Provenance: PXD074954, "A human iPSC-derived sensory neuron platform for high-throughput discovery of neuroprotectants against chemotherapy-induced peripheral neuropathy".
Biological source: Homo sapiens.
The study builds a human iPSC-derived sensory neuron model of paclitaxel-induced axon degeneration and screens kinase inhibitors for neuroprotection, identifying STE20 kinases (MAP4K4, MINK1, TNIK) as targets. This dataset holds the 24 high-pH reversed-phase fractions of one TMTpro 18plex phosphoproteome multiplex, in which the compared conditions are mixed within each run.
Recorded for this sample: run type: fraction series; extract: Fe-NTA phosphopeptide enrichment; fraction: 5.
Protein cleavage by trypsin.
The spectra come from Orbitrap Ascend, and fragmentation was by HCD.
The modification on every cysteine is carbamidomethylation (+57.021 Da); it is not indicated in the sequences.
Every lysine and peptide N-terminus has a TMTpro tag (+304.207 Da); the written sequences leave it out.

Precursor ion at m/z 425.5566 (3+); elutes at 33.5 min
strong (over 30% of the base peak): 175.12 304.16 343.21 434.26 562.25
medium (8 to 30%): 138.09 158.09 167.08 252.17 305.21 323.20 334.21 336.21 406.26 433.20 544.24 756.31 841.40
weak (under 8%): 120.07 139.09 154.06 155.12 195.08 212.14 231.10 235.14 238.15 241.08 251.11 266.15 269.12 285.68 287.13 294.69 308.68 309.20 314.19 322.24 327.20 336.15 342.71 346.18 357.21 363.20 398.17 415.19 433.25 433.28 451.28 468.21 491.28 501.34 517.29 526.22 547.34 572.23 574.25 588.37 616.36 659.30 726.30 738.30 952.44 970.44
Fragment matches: 175.12 y1, 304.16 y2, 433.20 y3, 562.25 y4, 659.30 y5, 841.40 y7, 434.26 b1, 547.34 b2, 616.36 b3, 158.09 y1-NH3, 287.13 y2-NH3, 415.19 y3-H2O, 544.24 y4-H2O, 406.26 a1, 588.37 a3, 139.09 internal S(-18.01)P-CO, 167.08 internal S(-18.01)P, 305.21 cleaved tag
Candidate: ELS(-18.01)PEEER (90%)
Backbone bonds with an ion: 7 of 7 | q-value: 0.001 | From protein: Glycogenin-2 (GYG2, O15488) | Protein positions: 466-473 | Order taken from the database: none